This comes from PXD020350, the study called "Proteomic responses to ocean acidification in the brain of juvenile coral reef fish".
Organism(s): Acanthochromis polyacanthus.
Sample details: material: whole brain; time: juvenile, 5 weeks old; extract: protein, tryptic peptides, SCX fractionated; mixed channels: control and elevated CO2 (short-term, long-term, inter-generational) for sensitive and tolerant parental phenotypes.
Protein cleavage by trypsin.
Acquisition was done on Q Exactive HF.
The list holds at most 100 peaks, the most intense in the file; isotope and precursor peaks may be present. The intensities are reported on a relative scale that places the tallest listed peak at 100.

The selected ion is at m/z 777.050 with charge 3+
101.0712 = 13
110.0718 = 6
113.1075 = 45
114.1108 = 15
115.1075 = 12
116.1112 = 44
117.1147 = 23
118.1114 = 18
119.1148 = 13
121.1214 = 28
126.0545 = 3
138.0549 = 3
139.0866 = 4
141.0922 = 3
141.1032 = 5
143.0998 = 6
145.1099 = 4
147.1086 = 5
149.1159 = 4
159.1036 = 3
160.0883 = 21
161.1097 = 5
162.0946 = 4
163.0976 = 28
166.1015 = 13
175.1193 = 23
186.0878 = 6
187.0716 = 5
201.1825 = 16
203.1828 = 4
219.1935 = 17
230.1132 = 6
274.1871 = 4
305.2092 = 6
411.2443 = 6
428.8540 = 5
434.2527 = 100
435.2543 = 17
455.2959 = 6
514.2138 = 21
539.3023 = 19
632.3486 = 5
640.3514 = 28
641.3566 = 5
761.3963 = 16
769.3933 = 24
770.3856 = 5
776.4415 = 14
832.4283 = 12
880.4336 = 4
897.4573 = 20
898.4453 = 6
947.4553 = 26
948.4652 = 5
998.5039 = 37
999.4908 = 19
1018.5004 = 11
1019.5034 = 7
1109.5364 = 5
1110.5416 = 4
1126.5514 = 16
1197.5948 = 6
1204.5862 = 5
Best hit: (itraq8)-EPTEADANAQTQETGAHVR
Confidence in the match: 0.99
Chemical formula: C88[13C]7H153N30[15N]O37
Theoretical neutral mass: 2328.1249 Da
Matched intensity: 76%
Bonds covered: 16 of 18
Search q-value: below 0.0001
Precursor neutral mass: 2328.128 Da
Order taken from the database: P2-T3, G15-A16
Fragment annotation:
b1: 434.2527
reporter ion: 113.1075
reporter ion: 116.1112
y9: 998.5039
y6: 640.3514
reporter ion: 121.1214
b6: 947.4553
y7: 769.3933
y1: 175.1193
reporter ion: 117.1147
internal-PTEAD: 514.2138
y8: 897.4573
y5: 539.3023
reporter ion: 118.1114
b1 isotope: 435.2543
b4: 761.3963
y10: 1126.5514
reporter ion: 114.1108
reporter ion: 119.1148
imm(Q): 101.0712
reporter ion: 115.1075
b5: 832.4283
b7: 1018.5004
b7 isotope: 1019.5034
internal-AN: 186.0878
internal-QT: 230.1132
y3: 411.2443
imm(H): 110.0718
y11: 1197.5948
tag ion: 305.2092
internal-AD: 187.0716
y6 isotope: 641.3566
b6 isotope: 948.4652
b3: 632.3486
y10-NH3: 1109.5364
y8-NH3: 880.4336
y10-NH3 isotope: 1110.5416
y2: 274.1871